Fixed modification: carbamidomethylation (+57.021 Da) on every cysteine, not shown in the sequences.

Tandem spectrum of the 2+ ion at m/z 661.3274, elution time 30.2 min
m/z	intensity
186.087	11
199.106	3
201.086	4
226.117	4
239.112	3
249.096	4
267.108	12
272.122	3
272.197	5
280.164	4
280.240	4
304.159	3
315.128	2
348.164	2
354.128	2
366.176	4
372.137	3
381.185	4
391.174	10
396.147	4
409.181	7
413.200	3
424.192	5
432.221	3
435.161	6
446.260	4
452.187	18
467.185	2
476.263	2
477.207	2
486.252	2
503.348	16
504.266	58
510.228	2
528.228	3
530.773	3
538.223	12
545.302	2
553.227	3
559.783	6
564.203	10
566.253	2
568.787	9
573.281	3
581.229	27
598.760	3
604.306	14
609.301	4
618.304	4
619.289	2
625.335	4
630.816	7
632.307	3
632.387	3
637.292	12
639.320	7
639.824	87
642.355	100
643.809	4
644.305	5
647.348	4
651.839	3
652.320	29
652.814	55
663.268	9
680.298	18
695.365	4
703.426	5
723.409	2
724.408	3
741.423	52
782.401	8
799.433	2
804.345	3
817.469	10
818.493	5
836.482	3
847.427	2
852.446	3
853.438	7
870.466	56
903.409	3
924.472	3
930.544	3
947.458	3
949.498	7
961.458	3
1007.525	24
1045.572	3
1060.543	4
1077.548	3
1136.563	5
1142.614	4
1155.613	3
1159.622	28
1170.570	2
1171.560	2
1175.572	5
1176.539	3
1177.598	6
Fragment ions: 304.159 is y2 +ER, 432.221 is y3 +Q, 545.302 is y4 +L, 642.355 is y5 +P, 741.423 is y6 +V, 870.466 is y7 +E, 1007.525 is y8 +H, 504.266 is y8 2+, 1136.563 is y9 +E, 568.787 is y9 2+, 604.306 is y10 2+ +A, 186.087 is b2 +(carb)-AA, 315.128 is b3 +E, 452.187 is b4 +H, 581.229 is b5 +E, 680.298 is b6 +V, 625.335 is y5-NH3, 723.409 is y6-H2O, 853.438 is y7-NH3, 559.783 is y9-H2O 2+, 424.192 is a4, 652.320 is precursor-H2O 2+, 652.814 is precursor-NH3 2+, 201.086 is int AE, 239.112 is int EH-CO, 249.096 is int EH-H2O, 267.108 is int EH, 348.164 is int HEV-H2O, 366.176 is int HEV, 396.147 is int EHE, 467.185 is int AEHE
Suggested sequence: (carb)-AAEHEVPLQER
Chance of being right: 0.99
PTMs: carbamylation on the N-terminus
Calculated mass: 1320.6422 Da
Mass error: -1.5 ppm
Cleavages seen: 9 of 10
From protein: RAB11-binding protein RELCH (RELCH, Q9P260)
Location: 228-238
Organism: Homo sapiens

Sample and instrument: Taxon: Homo sapiens. Sample details: strain: BT-474; material: cultured breast cancer cells; extract: full proteome, hydrophilic strong anion exchange fractionation; fraction: 13. Protease for the digest: trypsin. These are HCD spectra.